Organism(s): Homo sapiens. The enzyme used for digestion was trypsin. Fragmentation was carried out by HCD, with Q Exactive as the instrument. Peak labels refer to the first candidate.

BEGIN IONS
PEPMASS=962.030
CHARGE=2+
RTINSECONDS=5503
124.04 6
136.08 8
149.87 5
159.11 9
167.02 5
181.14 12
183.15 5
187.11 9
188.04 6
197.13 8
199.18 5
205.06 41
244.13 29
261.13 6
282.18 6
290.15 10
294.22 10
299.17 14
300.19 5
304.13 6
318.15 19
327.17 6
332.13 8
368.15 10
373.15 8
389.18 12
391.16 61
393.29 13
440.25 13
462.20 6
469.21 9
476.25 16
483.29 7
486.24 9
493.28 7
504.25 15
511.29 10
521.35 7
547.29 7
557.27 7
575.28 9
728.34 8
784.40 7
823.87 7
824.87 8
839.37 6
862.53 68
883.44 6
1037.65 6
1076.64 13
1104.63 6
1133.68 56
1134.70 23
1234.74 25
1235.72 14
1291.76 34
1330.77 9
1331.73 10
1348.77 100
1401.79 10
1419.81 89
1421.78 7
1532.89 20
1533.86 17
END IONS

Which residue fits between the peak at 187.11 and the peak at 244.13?
Peak-to-peak difference 57.02; matches glycine (G), residue mass 57.02.

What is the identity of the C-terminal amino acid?
Residue: arginine (R).

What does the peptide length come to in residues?
Length: 19 residues.

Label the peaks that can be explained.
y1 +R[Label:13C(6)] 181.14
y2 +I 294.22
y3 +V 393.29
y4 +Q 521.35
y7 +PML 862.53
y10 +GIT 1133.68
y11 +T 1234.74
y12 +G 1291.76
y13 +G 1348.77
y14 +A 1419.81
y15 +I 1532.89
b2 +SV 187.11
b3 +G 244.13
b4 +M[Oxidation] 391.16
b5 +I 504.25
b6 +A 575.28
y13-H2O 1330.77
y14-H2O 1401.79
b4-CH4SO 327.17
b4-H2O 373.15
b5-CH4SO 440.25
b5-H2O 486.24
b6-CH4SO 511.29
b6-H2O 557.27
a2 159.11
a5 476.25
a6 547.29
GM[Oxidation] internal 205.06
M[Oxidation]I internal 261.13
IAGG internal 299.17
VGM[Oxidation] internal 304.13
GM[Oxidation]I internal 318.15
GM[Oxidation]IA internal 389.18

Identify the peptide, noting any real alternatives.
- SVGM[Oxidation]IAGGTGITPMLQVIR[Label:13C(6)] [0.99]

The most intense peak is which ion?
That's y13 at m/z 1348.77, in other words the last 13 residues (GGTGITPMLQVIR), charge 1+.

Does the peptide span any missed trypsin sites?
No site was missed.

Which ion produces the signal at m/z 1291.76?
The peak at m/z 1291.76 belongs to y12, i.e. the last 12 residues (GTGITPMLQVIR), charge 1+.